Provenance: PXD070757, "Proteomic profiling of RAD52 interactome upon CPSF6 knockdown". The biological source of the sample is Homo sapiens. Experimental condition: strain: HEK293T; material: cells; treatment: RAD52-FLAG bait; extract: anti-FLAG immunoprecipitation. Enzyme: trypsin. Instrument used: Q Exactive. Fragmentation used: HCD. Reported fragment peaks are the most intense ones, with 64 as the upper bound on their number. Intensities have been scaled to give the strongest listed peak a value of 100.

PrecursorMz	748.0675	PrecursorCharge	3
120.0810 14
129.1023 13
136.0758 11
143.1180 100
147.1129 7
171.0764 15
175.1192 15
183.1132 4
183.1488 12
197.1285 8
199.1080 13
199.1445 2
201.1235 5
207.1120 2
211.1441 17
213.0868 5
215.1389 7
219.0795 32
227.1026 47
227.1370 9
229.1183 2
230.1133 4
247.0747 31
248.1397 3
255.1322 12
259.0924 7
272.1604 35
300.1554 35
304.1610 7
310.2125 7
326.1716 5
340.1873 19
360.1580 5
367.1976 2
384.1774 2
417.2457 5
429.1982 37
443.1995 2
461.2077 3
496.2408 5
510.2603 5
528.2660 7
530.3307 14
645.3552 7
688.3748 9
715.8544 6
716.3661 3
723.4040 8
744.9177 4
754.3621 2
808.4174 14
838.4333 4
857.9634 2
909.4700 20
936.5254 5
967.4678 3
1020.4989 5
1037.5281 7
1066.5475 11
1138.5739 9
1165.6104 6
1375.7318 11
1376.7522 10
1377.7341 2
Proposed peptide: (+57.02)-IEEVPELPLVVEDKVEGYK
Confidence in the match: 70%
Neutral mass: 2241.181 Da
Fragment annotation:
129.1023  y1-H2O
136.0758  immonium Y
143.1180  a1
147.1129  y1
183.1488  internal LP-CO
197.1285  internal VP
199.1080  internal PE-CO
199.1445  internal VV
201.1235  internal EV-CO
211.1441  internal LP
227.1026  internal PE
229.1183  internal EV
259.0924  internal EE
272.1604  a2
300.1554  b2
310.2125  internal PLV
326.1716  internal EVP
340.1873  internal PEL
367.1976  y3
429.1982  b3
496.2408  y4
510.2603  b4-H2O
528.2660  b4
688.3748  y12++
723.4040  y6
744.9177  y13++
754.3621  b6
838.4333  y7
857.9634  y15++
967.4678  y8
1066.5475  y9
1165.6104  y10